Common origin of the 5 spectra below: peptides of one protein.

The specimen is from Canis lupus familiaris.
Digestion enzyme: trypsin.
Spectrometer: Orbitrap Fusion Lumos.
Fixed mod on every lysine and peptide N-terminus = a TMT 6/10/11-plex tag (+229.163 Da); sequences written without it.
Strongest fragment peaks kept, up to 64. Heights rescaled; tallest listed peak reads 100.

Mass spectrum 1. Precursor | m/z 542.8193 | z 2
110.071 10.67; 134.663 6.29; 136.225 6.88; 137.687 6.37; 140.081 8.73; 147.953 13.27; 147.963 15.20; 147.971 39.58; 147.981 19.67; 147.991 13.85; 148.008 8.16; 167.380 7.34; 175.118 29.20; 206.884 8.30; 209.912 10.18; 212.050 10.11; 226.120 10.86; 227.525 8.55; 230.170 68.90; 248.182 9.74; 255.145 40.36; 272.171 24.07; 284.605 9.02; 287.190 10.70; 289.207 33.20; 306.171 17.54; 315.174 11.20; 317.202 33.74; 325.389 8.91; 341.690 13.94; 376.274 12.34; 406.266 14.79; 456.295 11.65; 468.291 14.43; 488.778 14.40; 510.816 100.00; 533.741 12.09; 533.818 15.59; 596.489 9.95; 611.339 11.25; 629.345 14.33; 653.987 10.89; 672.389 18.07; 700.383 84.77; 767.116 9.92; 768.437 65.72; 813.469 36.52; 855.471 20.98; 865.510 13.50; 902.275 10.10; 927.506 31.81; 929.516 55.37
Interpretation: SPQSALPR
Estimated confidence: fairly high, 95%
Fragment assignments:
175.118  y1
230.170  whole tag
255.145  y2-NH3
272.171  y2
289.207  a1
317.202  b1
456.295  y4
533.818  p-H2O^2+
611.339  b4-H2O
629.345  b4
672.389  a5
700.383  b5
768.437  y7
813.469  b6

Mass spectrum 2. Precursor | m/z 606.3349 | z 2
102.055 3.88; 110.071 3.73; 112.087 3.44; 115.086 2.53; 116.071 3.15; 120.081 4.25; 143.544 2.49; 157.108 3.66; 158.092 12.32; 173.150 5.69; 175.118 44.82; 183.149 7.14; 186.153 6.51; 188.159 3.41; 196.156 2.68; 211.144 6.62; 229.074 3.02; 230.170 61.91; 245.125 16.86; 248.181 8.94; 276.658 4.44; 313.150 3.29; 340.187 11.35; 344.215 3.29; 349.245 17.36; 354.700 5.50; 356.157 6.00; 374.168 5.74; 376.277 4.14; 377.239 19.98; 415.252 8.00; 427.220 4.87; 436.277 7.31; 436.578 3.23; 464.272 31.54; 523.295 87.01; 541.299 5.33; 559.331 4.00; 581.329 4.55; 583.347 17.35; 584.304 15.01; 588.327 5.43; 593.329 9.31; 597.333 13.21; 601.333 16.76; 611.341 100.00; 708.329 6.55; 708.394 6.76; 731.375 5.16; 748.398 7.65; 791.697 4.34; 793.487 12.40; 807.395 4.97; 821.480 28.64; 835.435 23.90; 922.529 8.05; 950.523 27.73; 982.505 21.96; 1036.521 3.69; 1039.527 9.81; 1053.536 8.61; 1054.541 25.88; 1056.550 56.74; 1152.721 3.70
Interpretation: FSFPLESR
Estimated confidence: high, 99%
Fragment assignments:
102.055  immonium E
112.087  immonium R-NH3
120.081  immonium F
157.108  y1-H2O
158.092  y1-NH3
175.118  y1
183.149  int(PL-CO)
211.144  int(PL)
230.170  whole tag
245.125  y2-NH3
340.187  int(PLE)
349.245  a1
374.168  y3-NH3
377.239  b1
427.220  int(PLES)
436.277  a2
464.272  b2
583.347  a3
584.304  y5-NH3
593.329  b3-H2O
597.333  p-H2O^2+
601.333  y5
611.341  b3
708.394  b4
731.375  y6-NH3
748.398  y6
793.487  a5
821.480  b5
835.435  y7
922.529  a6
950.523  b6

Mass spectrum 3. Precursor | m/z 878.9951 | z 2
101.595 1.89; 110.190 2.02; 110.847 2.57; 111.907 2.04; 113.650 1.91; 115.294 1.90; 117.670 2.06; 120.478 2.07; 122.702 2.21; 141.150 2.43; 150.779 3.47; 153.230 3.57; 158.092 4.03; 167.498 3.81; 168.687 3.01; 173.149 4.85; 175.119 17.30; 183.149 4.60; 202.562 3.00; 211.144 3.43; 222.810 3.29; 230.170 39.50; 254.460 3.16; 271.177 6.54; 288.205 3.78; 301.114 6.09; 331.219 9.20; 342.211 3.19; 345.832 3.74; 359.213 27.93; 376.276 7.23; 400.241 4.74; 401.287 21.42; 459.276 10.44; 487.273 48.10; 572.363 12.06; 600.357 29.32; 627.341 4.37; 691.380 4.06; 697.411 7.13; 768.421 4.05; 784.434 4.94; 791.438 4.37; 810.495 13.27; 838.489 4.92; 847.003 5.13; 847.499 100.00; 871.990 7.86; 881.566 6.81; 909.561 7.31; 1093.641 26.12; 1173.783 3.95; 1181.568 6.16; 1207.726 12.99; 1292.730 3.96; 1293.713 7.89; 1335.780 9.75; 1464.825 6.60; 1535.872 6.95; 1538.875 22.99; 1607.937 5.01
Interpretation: EQLPLVM(ox)QGDLIR
Estimated confidence: high, 99%
Fragment assignments:
158.092  y1-NH3
175.119  y1
230.170  whole tag
271.177  y2-NH3
288.205  y2
301.114  int(QGD)
331.219  a1
359.213  b1
401.287  y3
459.276  a2
487.273  b2
572.363  a3
600.357  b3
691.380  y12-NH3^2+
697.411  b4
784.434  y7-CH4SO
810.495  b5
847.003  p-CH4SO^2+
881.566  a6
909.561  b6
1093.641  y10-CH4SO

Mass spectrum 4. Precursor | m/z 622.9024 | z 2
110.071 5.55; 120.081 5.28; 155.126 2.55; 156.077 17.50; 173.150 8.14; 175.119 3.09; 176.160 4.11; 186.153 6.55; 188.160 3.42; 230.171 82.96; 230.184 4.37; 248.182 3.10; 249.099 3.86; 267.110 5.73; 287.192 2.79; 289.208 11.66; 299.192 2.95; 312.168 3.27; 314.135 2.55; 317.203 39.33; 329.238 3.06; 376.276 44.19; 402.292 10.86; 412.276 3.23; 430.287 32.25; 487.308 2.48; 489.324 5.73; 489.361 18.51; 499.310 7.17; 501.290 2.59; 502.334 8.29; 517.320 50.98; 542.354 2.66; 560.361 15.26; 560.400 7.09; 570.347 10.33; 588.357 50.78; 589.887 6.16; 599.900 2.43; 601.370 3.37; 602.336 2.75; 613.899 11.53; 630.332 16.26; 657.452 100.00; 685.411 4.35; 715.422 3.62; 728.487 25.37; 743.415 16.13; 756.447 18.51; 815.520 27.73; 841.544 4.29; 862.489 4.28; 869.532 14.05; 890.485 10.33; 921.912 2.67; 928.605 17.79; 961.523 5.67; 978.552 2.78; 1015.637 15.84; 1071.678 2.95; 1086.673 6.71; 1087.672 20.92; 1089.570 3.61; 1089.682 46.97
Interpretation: SLSAPALK
Estimated confidence: high, 99%
Fragment assignments:
230.171  whole tag
289.208  a1
317.203  b1
376.276  y1
402.292  a2
412.276  b2-H2O
430.287  b2
489.324  a3
489.361  y2
499.310  b3-H2O
517.320  b3
560.361  a4
560.400  y3
570.347  b4-H2O
588.357  b4
613.899  p-H2O^2+
657.452  y4
685.411  b5
728.487  y5
756.447  b6
815.520  y6
869.532  b7
928.605  y7

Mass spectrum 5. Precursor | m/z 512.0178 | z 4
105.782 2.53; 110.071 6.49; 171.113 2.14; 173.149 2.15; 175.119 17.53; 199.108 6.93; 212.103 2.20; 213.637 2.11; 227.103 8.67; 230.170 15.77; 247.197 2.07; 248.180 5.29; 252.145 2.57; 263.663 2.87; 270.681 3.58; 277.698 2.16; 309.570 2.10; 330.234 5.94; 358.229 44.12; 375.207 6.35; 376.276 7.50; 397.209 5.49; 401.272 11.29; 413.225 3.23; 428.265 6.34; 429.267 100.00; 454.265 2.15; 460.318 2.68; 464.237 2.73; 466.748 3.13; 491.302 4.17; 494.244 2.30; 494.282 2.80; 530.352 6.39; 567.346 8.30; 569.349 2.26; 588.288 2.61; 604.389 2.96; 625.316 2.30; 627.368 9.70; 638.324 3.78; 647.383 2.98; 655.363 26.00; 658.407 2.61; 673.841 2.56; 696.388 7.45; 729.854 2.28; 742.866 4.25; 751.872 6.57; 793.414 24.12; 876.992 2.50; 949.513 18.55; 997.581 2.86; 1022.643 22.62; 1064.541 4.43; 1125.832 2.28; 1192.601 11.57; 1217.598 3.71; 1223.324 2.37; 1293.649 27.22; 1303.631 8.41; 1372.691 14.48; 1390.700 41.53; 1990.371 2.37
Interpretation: QAPEPTQDRPPWTHR
Estimated confidence: high, 99%
Fragment assignments:
110.071  immonium H
171.113  int(PT-CO)
175.119  y1
199.108  int(PT)
227.103  int(PE)
230.170  whole tag
330.234  a1
358.229  b1
397.209  y6^2+
401.272  a2
413.225  y3
429.267  b2
464.237  y11^3+
466.748  y7-NH3^2+
588.288  y9-NH3^2+
627.368  a4
655.363  b4
793.414  y6
949.513  y7
1064.541  y8
1192.601  y9
1293.649  y10
1372.691  y11-H2O
1390.700  y11

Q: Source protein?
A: MYB binding protein 1a (MYBBP1A, A0A8C0RN57).

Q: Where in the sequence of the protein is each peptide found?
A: EQLPLVMQGDLIR (322-334), SLSAPALK (400-407), FSFPLESR (504-511), QAPEPTQDRPPWTHR (533-547), SPQSALPR (1290-1297).

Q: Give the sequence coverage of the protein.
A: Out of 1346 residues, 52; that is 4%.